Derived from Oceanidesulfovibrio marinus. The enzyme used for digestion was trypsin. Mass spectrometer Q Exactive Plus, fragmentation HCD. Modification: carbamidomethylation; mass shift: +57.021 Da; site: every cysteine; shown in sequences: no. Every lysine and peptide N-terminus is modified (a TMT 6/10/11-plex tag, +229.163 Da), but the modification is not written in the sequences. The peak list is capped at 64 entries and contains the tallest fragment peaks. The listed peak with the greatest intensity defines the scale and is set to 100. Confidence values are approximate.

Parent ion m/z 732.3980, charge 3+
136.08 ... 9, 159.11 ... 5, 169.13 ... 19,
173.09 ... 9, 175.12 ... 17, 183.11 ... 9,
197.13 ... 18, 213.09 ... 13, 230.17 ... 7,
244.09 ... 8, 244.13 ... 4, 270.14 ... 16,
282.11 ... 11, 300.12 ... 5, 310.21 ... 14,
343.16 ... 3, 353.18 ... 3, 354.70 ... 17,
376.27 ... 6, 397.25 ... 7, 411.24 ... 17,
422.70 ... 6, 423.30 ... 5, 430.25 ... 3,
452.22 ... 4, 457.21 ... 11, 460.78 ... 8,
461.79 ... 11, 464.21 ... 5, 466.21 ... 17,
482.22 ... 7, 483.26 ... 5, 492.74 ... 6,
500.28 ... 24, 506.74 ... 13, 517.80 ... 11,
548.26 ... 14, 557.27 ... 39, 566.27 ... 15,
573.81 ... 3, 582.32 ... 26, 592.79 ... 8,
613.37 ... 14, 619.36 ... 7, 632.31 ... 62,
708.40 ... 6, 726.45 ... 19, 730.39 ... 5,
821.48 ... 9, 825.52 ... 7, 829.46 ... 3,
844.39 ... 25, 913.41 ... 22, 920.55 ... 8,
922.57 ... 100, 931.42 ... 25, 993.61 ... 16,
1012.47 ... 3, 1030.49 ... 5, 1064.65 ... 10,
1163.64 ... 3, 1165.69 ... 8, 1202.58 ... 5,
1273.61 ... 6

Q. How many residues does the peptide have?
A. 19 residues long.

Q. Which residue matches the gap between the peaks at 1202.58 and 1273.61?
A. With a residue mass of 71.04, alanine (A) matches the gap of 71.03.

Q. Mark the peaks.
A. 175.12 = y1 +R | 500.28 = y4 +PVE | 613.37 = y5 +L | 726.45 = y6 +L | 825.52 = y7 +V | 922.57 = y8 +P | 461.79 = y8^2+ | 993.61 = y9 +A | 1064.65 = y10 +A | 1165.69 = y11 +T | 430.25 = b2 +AE | 632.31 = b4 +SD | 844.39 = b6 +PD | 931.42 = b7 +S | 1030.49 = b8 +V | 1202.58 = b10 +TA | 1273.61 = b11 +A | 483.26 = y4-17 | 913.41 = b7-18 | 1012.47 = b8-18 | 169.13 = PV-28 internal | 173.09 = TA internal | 197.13 = PV internal | 213.09 = DP internal | 244.13 = TAA internal | 282.11 = SDP-18 internal | 300.12 = SDP internal | 310.21 = PVL internal | 423.30 = PVLL internal | 230.17 = tag ion

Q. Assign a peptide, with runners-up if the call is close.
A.
- AESDPDSVTAAPVLLPVER (prob. 0.99)

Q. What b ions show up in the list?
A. b2, b4, b6, b7, b8, b10 and b11.

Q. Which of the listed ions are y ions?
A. y1, y4, y5, y6, y7, y8, y9, y10 and y11.